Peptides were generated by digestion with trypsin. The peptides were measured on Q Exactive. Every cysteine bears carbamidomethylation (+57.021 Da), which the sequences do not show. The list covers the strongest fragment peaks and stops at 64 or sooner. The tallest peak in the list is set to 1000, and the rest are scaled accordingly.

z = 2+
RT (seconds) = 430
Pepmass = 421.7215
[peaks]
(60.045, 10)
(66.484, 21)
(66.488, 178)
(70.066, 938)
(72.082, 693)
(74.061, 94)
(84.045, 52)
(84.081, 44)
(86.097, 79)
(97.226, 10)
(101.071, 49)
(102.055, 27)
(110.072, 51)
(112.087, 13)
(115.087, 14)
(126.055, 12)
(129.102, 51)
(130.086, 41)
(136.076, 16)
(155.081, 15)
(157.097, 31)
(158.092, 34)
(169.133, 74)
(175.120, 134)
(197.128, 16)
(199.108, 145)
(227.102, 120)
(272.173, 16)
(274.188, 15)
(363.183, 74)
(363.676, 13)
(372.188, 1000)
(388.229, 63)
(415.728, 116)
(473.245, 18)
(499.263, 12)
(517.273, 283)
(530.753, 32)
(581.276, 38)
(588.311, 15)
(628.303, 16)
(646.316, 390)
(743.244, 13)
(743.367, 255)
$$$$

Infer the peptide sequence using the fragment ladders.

Precursor neutral mass is 841.428 Da (m/z 421.7215, charge state 2+).

The y ions, taken from the C-terminus, build up from water plus a proton (19.018):
y1 175.120: +156.102 = R
y2 274.188: +99.068 = V
y3 388.229: +114.041 = N
y4 517.273: +129.044 = E
y5 646.316: +129.043 = E
y6 743.367: +97.051 = P
Beyond the last y ion, up to the whole peptide (MH+): 99.07 = V

The peptide comes out as VPEENVR, calculated mass 841.429 Da.

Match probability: 99%
Ion assignments: 372.188 y6++; 70.066 immonium P; 72.082 immonium V; 646.316 y5+; 517.273 y4+; 743.367 y6+; 199.108 int PE-CO; 175.120 y1+; 227.102 int PE; 169.133 a2+; 363.183 y6-H2O++; 388.229 y3+; 84.045 immonium E-H2O; 158.092 y1-NH3+; 102.055 immonium E; 628.303 y5-H2O+; 197.128 b2+; 274.188 y2+; 112.087 immonium R-NH3; 363.676 y6-NH3++; 499.263 y4-H2O+